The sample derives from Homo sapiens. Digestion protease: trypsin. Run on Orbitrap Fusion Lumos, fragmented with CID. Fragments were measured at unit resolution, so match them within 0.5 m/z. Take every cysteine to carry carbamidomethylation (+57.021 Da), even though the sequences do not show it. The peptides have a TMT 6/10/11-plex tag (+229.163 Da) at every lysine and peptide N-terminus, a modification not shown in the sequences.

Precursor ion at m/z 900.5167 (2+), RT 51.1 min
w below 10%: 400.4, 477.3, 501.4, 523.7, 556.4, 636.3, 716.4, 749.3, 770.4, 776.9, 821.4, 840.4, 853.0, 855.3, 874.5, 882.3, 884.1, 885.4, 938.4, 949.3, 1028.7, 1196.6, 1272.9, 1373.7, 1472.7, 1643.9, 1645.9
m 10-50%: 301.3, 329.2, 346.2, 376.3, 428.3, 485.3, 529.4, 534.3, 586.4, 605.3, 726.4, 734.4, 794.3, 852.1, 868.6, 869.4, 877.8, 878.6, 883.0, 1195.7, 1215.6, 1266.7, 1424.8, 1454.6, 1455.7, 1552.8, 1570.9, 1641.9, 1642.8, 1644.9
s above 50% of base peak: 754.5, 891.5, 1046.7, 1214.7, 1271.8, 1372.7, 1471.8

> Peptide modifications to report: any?
No reportable modification.

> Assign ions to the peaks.
mz,ion
376.3,y1
477.3,y2
534.3,y3
605.3,y4
734.4,y5
1046.7,y8
1214.7,y10
1271.8,y11
636.3,y11(2+)
1372.7,y12
1471.8,y13
329.2,b1
428.3,b2
529.4,b3
586.4,b4
754.5,b6
1195.7,b10
1266.7,b11
1424.8,b13
716.4,y5-18
1028.7,y8-18
301.3,a1
400.4,a2
501.4,a3
726.4,a6
891.5,prec-18(2+)
1215.6,y10 isotope
1272.9,y11 isotope
1373.7,y12 isotope
1472.7,y13 isotope

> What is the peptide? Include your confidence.
VVTGPAPSQEAGTK (very strong)

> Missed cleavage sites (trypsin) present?
No missed cleavages.

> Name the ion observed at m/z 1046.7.
m/z 1046.7: y8, the last 8 residues (PSQEAGTK), charge 1+.

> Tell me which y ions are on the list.
y1, y2, y3, y4, y5, y8, y10, y11, y12 and y13.

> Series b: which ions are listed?
b1, b2, b3, b4, b6, b10, b11 and b13.